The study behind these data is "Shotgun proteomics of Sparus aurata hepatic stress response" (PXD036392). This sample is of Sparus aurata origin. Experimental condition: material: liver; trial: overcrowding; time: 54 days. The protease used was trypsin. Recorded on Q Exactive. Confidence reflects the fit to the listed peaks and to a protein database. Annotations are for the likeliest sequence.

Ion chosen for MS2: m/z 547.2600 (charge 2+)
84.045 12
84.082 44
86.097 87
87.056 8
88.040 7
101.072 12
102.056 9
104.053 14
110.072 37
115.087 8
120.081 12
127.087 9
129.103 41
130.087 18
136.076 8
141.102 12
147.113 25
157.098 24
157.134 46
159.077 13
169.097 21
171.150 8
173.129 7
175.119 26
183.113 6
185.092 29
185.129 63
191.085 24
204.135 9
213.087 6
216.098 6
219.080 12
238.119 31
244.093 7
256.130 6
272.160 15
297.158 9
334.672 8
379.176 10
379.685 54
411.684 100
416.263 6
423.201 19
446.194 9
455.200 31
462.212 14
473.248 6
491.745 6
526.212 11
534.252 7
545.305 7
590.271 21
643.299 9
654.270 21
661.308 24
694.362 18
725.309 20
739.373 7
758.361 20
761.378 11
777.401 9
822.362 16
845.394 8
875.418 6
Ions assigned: 175.119 (y1), 379.176 (y3), 526.212 (y4), 654.270 (y5), 725.309 (y6), 822.362 (y7), 411.684 (y7 2+), 455.200 (y8 2+), 185.129 (b2), 272.160 (b3), 462.212 (y4-CH4SO), 590.271 (y5-CH4SO), 661.308 (y6-CH4SO), 758.361 (y7-CH4SO), 379.685 (y7-CH4SO 2+), 845.394 (y8-CH4SO), 423.201 (y8-CH4SO 2+), 446.194 (y8-H2O 2+), 157.134 (a2), 238.119 (internal ASP-H2O), 256.130 (internal ASP), 297.158 (internal PAQ), 84.045 (imm(Q-NH3)), 86.097 (imm(L/I)), 101.072 (imm(Q)), 104.053 (imm(M))
Assignment: LASPAQM[Oxidation]GM[Oxidation]R (0.99)
Molecular formula: C43H76N14O15S2; Calculated monoisotopic mass: 1092.5056 Da; Precursor error: -0.1 ppm; Cleavages seen: 7 of 9